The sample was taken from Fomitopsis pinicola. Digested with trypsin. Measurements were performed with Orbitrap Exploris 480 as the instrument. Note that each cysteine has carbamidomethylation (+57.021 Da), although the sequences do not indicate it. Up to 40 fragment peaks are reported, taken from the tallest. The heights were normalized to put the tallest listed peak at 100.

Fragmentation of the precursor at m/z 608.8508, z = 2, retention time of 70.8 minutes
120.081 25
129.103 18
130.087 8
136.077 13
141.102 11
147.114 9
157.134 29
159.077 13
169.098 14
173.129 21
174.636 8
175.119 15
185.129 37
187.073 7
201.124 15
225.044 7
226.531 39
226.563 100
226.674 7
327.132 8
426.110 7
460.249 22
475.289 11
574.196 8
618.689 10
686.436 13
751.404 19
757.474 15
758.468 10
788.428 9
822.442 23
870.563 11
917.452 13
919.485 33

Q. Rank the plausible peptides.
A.
1. ALLPAFETNLK 99%

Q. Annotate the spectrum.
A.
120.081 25 immonium F
129.103 18 y1-H2O
130.087 8 y1-NH3
136.077 13 unassigned
141.102 11 unassigned
147.114 9 y1
157.134 29 a2
159.077 13 unassigned
169.098 14 unassigned
173.129 21 unassigned
174.636 8 unassigned
175.119 15 unassigned
185.129 37 b2
187.073 7 unassigned
201.124 15 unassigned
225.044 7 unassigned
226.531 39 unassigned
226.563 100 unassigned
226.674 7 unassigned
327.132 8 unassigned
426.110 7 unassigned
460.249 22 y8 2+
475.289 11 y4
574.196 8 unassigned
618.689 10 unassigned
686.436 13 unassigned
751.404 19 y6
757.474 15 unassigned
758.468 10 unassigned
788.428 9 unassigned
822.442 23 y7
870.563 11 unassigned
917.452 13 unassigned
919.485 33 y8

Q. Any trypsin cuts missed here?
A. None.

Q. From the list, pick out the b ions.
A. b2.

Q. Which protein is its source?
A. TOG domain-containing protein (FOMPIDRAFT_128315, S8DZQ3, Fomitopsis schrenkii), residues 528 to 538.

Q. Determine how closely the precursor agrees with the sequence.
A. theoretical_mz=608.8504; error=+0.6 ppm.